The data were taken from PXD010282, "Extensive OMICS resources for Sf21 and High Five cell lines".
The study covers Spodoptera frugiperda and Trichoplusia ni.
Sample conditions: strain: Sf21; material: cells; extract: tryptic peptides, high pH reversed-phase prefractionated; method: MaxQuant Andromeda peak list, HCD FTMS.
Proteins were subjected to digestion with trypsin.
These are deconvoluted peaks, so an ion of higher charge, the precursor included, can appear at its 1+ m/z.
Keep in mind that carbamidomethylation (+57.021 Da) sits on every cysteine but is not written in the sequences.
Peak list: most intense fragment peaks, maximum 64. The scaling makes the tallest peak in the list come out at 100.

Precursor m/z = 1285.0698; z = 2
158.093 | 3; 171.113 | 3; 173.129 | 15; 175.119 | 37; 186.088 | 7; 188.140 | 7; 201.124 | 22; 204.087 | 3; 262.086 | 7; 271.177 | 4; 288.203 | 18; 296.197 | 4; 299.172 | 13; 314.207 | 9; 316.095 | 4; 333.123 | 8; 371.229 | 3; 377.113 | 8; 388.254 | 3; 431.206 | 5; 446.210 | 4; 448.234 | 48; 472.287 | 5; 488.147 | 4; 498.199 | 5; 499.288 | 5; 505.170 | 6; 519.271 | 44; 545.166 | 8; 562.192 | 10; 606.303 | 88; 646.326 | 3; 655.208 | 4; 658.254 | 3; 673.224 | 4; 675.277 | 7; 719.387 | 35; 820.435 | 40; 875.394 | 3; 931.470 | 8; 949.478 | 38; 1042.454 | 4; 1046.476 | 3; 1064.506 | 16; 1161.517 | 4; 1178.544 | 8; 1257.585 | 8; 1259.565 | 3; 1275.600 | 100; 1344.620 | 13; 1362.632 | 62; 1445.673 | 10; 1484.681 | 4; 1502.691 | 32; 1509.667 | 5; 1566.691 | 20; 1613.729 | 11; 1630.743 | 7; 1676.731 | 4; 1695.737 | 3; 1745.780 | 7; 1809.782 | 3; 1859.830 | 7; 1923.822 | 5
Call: SLLGQM(+15.99)NDQGM(+15.99)SPNDETLSACLR
Confidence in the match: 0.99
Modifications: oxidation on M6 and oxidation on M11
Chemical formula: C101H169N31O41S3
Precursor error: -0.2 ppm
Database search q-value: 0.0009
Residues the ladder does not order: S1-L2
Ion assignments:
| m/z | ion |
|---|---|
| 158.093 | y1-NH3 |
| 171.113 | internal-LG |
| 173.129 | a2 |
| 175.119 | y1 |
| 186.088 | internal-GQ |
| 201.124 | b2 |
| 262.086 | internal-M(+15.99)N |
| 271.177 | y2-NH3 |
| 288.203 | y2 |
| 296.197 | b3-H2O |
| 299.172 | internal-LGQ |
| 314.207 | b3 |
| 333.123 | internal-GQM(+15.99) |
| 371.229 | b4 |
| 377.113 | internal-M(+15.99)ND |
| 431.206 | y3-NH3 |
| 446.210 | internal-LGQM(+15.99) |
| 448.234 | y3 |
| 499.288 | b5 |
| 505.170 | internal-QM(+15.99)ND |
| 519.271 | y4 |
| 606.303 | y5 |
| 646.326 | b6 |
| 719.387 | y6 |
| 820.435 | y7 |
| 875.394 | b8 |
| 931.470 | y8-H2O |
| 949.478 | y8 |
| 1042.454 | b10-H2O |
| 1064.506 | y9 |
| 1161.517 | y10-NH3 |
| 1178.544 | y10 |
| 1257.585 | y11-H2O |
| 1275.600 | y11 |
| 1344.620 | y12-H2O |
| 1362.632 | y12 |
| 1445.673 | y13-CH4SO |
| 1502.691 | y14-CH4SO |
| 1509.667 | y13 |
| 1566.691 | y14 |
| 1630.743 | y15-CH4SO |
| 1676.731 | y15-H2O |
| 1745.780 | y16-CH4SO |
| 1809.782 | y16 |
| 1859.830 | y17-CH4SO |
| 1923.822 | y17 |